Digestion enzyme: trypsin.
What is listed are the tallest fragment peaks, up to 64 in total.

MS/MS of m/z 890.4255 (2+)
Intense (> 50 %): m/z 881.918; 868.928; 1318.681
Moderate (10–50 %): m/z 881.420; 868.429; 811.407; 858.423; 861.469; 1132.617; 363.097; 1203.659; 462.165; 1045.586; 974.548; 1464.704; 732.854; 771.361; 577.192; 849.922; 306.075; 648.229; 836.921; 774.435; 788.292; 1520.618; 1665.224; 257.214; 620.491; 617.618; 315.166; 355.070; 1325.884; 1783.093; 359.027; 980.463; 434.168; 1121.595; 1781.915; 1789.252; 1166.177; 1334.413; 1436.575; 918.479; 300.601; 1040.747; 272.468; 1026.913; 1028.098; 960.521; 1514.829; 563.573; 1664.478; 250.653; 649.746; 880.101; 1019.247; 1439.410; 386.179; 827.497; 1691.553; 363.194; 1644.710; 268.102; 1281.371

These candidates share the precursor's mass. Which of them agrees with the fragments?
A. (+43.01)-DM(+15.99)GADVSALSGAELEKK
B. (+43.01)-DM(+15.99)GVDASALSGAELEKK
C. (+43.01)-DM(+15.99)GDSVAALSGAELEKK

The answer is (+43.01)-DM(+15.99)GVDASALSGAELEKK, option B. The b and y ions that match come to 9 for A, 13 for B and 7 for C.

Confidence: 85%
What each peak is: 306.075 (b2+), 363.097 (b3+), 434.168 (a4+), 462.165 (b4+), 577.192 (b5+), 648.229 (b6+), 774.435 (y7+), 788.292 (b8-H2O+), 811.407 (y16++), 858.423 (precursor-CH4SO++), 861.469 (y8+), 881.420 (precursor-H2O++), 881.918 (precursor-NH3++), 974.548 (y9+), 1045.586 (y10+), 1132.617 (y11+), 1203.659 (y12+), 1318.681 (y13+)